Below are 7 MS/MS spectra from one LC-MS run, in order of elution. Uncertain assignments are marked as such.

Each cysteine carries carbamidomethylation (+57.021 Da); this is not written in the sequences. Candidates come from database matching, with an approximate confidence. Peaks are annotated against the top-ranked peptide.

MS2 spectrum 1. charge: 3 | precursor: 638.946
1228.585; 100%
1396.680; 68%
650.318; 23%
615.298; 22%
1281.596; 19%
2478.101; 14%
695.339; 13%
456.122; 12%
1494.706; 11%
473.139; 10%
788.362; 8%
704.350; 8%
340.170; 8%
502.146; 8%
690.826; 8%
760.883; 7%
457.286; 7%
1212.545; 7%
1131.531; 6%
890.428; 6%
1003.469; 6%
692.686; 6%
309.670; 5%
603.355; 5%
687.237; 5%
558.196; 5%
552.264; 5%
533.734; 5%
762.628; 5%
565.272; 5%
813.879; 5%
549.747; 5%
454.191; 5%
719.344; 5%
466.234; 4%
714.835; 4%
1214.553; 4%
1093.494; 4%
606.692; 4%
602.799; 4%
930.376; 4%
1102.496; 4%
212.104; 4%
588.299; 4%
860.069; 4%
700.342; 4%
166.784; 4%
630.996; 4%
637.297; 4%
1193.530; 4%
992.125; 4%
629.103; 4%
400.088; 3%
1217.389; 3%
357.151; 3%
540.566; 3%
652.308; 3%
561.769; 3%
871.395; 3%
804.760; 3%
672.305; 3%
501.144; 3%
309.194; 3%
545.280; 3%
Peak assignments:
212.104 internal NP
357.151 internal QNGG
457.286 y_4
501.144 b_4-H2O
565.272 internal PAPQNG
650.318 y_13(2+)
687.237 b_6
704.350 y_6
1003.469 y_10
1131.531 y_11
1228.585 y_12
1281.596 y_13-H2O
1396.680 y_14
Leading candidate: ECDNPAPQNGGASCPGRK (confidence 90%)
Molecular formula: C74H119N27O29S2
Calculated monoisotopic mass: 1913.8108 Da
Bond coverage: 7 of 17

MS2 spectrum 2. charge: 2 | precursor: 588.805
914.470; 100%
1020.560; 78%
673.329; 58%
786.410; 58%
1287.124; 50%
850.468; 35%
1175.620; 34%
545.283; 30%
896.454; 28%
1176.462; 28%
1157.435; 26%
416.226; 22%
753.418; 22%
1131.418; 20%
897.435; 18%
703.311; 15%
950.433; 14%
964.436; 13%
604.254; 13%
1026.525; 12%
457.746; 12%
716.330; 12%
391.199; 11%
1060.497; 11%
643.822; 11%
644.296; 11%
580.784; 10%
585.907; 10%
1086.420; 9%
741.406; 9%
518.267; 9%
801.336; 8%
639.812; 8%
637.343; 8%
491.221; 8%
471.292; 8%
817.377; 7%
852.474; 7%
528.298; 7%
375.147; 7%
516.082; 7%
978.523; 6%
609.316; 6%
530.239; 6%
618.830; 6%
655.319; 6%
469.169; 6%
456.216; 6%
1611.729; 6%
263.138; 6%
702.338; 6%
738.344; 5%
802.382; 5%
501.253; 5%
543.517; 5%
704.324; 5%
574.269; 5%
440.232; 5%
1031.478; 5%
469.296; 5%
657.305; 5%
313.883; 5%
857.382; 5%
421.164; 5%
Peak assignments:
263.138 b_2
391.199 b_3
457.746 y_8(2+)
655.319 b_6-H2O
673.329 b_6
786.410 b_7
896.454 y_8-H2O
897.435 y_8-NH3
914.470 y_8
1060.497 y_9-NH3
Leading candidate: VYQPGQITDR (confidence 90%)
Molecular formula: C51H81N15O17
Calculated monoisotopic mass: 1175.5935 Da
Bond coverage: 4 of 9

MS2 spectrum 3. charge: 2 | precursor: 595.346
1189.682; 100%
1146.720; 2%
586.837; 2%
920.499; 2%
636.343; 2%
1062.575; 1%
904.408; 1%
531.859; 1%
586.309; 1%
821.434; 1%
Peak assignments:
586.837 prec-NH3(2+)
636.343 y_5
920.499 y_9
1189.682 prec
Leading candidate: LRGGGIFSNLR (confidence 60%) / something else (confidence 40%)

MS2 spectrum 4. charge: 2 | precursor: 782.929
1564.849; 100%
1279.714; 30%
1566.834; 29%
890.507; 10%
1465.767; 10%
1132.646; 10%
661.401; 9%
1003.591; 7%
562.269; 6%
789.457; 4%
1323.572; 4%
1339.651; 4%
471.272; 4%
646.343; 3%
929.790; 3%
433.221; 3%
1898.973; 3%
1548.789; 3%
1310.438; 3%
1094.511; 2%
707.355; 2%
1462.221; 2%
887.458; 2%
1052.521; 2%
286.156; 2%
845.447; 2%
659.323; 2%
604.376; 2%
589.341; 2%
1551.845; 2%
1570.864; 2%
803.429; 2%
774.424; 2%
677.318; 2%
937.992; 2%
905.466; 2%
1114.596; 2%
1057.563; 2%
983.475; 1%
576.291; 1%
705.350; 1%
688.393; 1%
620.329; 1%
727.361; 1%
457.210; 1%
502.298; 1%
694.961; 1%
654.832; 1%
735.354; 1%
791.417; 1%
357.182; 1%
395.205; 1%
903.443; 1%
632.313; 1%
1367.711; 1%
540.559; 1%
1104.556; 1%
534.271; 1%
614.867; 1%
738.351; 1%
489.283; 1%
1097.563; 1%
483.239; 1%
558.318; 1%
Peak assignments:
286.156 b_2
433.221 b_3
502.298 y_9(2+)
534.271 a_4
562.269 b_4
604.376 y_5
661.401 y_6
774.424 prec-NH3(2+)
789.457 y_7
890.507 y_8
1003.591 y_9
1132.646 y_10
1279.714 y_11
1465.767 y_12
1564.849 prec
Leading candidate: VWFELTQGSITKR (confidence 99%)
Molecular formula: C72H113N19O20
Calculated monoisotopic mass: 1563.8409 Da
Bond coverage: 8 of 12

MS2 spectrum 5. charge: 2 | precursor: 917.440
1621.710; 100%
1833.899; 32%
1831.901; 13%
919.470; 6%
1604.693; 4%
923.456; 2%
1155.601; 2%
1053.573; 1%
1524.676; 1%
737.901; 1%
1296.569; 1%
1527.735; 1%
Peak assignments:
923.456 y_8
1296.569 y_11
1524.676 y_13
1604.693 y_14-NH3
1621.710 y_14
Leading candidate: LVPPMEEDYPQFGSPK (confidence 90%)
Molecular formula: C84H124N18O26S
Calculated monoisotopic mass: 1832.8655 Da
Bond coverage: 4 of 15

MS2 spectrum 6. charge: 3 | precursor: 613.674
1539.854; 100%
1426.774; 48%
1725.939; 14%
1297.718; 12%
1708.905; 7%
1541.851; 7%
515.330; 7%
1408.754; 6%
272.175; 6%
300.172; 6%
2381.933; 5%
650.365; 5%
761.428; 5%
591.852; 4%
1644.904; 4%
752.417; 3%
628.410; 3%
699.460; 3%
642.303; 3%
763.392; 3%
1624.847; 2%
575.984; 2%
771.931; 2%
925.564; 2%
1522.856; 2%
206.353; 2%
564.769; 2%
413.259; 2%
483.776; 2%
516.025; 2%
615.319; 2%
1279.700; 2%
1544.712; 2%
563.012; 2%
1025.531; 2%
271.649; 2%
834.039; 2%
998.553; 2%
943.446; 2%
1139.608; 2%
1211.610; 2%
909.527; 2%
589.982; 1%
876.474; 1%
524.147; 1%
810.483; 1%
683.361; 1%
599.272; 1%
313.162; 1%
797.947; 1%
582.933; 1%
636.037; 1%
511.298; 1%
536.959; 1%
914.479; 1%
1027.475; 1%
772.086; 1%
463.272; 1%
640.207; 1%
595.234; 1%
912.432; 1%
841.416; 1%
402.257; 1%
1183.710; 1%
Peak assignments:
272.175 a_2
300.172 b_2
413.259 b_3
463.272 y_8(2+)
515.330 y_4
575.984 y_14(3+)
591.852 y_10(2+)
628.410 y_5
699.460 y_6
761.428 y_13-H2O(2+)
810.483 y_7-H2O
914.479 b_7
925.564 y_8
1211.610 b_10
1279.700 y_11-H2O
1297.718 y_11
1408.754 y_12-H2O
1426.774 y_12
1539.854 y_13
1708.905 y_14-NH3
1725.939 y_14
Leading candidate: LWLEDRTPEALLQVR (confidence 99%)
Molecular formula: C83H135N23O24
Calculated monoisotopic mass: 1838.0050 Da
Bond coverage: 9 of 14

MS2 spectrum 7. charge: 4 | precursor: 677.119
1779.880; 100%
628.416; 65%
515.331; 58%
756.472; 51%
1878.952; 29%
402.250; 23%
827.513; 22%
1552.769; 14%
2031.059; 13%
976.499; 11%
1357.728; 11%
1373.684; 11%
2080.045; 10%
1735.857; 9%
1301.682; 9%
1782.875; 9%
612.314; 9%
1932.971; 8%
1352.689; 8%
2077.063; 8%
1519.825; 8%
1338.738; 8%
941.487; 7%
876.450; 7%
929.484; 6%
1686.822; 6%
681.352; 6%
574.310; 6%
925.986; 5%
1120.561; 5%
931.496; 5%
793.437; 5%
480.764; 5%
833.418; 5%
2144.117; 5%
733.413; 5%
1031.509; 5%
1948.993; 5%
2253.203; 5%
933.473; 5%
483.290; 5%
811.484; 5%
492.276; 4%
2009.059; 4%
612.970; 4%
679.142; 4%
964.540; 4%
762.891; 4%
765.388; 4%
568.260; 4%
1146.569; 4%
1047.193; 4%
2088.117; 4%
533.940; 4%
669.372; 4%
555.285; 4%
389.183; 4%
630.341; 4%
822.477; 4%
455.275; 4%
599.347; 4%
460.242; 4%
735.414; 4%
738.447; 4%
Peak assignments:
389.183 b_4-H2O
402.250 y_3
455.275 y_8-NH3(2+)
515.331 y_4
628.416 y_5
756.472 y_6
827.513 y_7
833.418 b_15(2+)
1552.769 b_14
1779.880 b_16
1878.952 b_17
1932.971 b_18-NH3
Leading candidate: TGFTPLHIAAHYENLNVAQLLLNR (confidence 90%)
Molecular formula: C123H193N35O34
Calculated monoisotopic mass: 2704.4449 Da
Bond coverage: 8 of 23

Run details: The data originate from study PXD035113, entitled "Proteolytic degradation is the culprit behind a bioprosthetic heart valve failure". The biological material was derived from Homo sapiens. For digestion, trypsin was used. The spectra were recorded on maXis.